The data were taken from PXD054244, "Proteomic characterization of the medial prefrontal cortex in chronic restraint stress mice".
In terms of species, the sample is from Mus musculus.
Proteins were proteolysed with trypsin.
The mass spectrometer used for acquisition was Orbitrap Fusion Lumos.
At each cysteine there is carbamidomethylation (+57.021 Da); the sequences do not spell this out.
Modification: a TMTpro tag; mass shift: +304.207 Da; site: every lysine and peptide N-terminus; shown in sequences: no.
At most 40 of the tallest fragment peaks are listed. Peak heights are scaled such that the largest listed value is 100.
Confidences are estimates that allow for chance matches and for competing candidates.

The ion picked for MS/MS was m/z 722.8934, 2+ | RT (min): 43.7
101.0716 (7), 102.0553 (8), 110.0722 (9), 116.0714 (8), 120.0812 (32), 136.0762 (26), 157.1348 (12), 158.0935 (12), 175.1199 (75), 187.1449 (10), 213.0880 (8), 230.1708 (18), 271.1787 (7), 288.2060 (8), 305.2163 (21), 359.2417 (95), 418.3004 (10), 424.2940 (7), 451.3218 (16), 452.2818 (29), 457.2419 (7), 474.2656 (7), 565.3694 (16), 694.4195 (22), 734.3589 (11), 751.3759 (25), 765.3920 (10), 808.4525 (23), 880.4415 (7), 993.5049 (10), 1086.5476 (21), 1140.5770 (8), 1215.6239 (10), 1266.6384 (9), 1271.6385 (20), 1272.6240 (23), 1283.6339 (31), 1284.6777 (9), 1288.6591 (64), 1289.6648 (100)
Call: FLENYDAIR (0.99)
Formula: C60[13C]7H102N14[15N]2O19 | Theoretical neutral mass: 1443.7683 Da | Precursor mass error: +2.8 ppm | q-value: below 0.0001 | Observed mass: 1443.772 Da | Stretches of unproven order: none
Matched peaks: 175.1199 (y1), 288.2060 (y2), 359.2417 (y3), 474.2656 (y4), 751.3759 (y6), 993.5049 (y8), 452.2818 (b1), 565.3694 (b2), 694.4195 (b3), 808.4525 (b4), 1086.5476 (b6), 158.0935 (y1-NH3), 271.1787 (y2-NH3), 457.2419 (y4-NH3), 424.2940 (a1), 102.0553 (imm. E), 120.0812 (imm. F), 136.0762 (imm. Y), 305.2163 (whole tag)